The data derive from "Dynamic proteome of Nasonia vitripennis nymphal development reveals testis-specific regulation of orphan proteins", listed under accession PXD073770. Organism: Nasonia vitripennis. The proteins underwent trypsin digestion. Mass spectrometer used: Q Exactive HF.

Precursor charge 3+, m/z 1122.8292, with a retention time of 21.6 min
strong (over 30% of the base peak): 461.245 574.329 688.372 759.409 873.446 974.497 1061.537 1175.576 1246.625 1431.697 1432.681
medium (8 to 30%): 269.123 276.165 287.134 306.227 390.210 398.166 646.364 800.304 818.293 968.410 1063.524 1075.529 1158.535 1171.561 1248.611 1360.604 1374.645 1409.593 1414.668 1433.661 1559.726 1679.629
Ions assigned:
ion	m/z
y2	276.165
y3	390.210
y4	461.245
y5	574.329
y6	688.372
y7	759.409
y8	873.446
y9	974.497
y10	1061.537
y11	1175.576
y12	1246.625
y13	1374.645
y14	1431.697
y15	1559.726
b3	287.134
b17	1679.629
b19++	968.410
y11-NH3	1158.535
y14-NH3	1414.668
b3-H2O	269.123
b4-H2O	398.166
b8-H2O	800.304
Candidate: NATEDTGESKDDGSGSQQQGQANSTNANLANTR
Reliability: 0.99
Error: +2.1 ppm
Bond coverage: 16 of 32
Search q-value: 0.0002